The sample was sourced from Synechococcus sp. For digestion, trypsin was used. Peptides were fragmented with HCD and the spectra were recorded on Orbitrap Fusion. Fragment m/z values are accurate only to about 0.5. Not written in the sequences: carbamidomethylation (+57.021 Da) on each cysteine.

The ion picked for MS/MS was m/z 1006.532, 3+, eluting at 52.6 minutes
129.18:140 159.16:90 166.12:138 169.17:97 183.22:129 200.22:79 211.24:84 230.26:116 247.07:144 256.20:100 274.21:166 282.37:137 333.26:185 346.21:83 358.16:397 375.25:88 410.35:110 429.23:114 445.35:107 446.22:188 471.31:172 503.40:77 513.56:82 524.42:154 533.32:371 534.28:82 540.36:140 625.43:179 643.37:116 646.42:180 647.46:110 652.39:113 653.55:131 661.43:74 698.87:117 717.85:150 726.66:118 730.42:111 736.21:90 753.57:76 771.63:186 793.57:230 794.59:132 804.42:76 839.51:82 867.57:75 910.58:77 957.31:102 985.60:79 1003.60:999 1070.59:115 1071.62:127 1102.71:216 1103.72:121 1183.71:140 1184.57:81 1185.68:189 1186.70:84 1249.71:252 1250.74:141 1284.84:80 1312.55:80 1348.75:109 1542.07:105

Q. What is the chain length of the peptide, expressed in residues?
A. The peptide is 30 residues long.

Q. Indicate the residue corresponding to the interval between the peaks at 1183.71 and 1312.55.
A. Gap 128.84: glutamate (E), residue mass 129.04.

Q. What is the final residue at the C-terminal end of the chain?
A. That is lysine (K).

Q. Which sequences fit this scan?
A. GDTATGGTKPAILETGAQVM(+15.99)VPLFLSIGEK
Posterior probability: 0.99
Other candidates: none in contention

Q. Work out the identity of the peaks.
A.
ion	m/z
y(3)	333.26
y(5)	533.32
y(6)	646.42
y(7)	793.57
y(9)	1003.60
y(10)	1102.71
y(11)	1249.71
y(11)(2+)	625.43
y(12)	1348.75
y(24)(3+)	839.51
b(3)	274.21
b(6)	503.40
b(8)	661.43
b(12)	1070.59
b(13)	1183.71
b(14)	1312.55
b(16)(2+)	736.21
b(17)(2+)	771.63
y(1)-H2O	129.18
y(9)-H2O	985.60
b(3)-H2O	256.20
b(8)-H2O	643.37
y(4)-NH3 or b(5)-NH3	429.23
b(5) or y(4)	446.22
y(5) iso1	534.28
y(7) iso1	794.59
y(10) iso1	1103.72
b(13) iso1	1184.57
y(11) iso1	1250.74

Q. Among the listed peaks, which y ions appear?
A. y3, y5, y6, y7, y9, y10, y11, y12 and y24.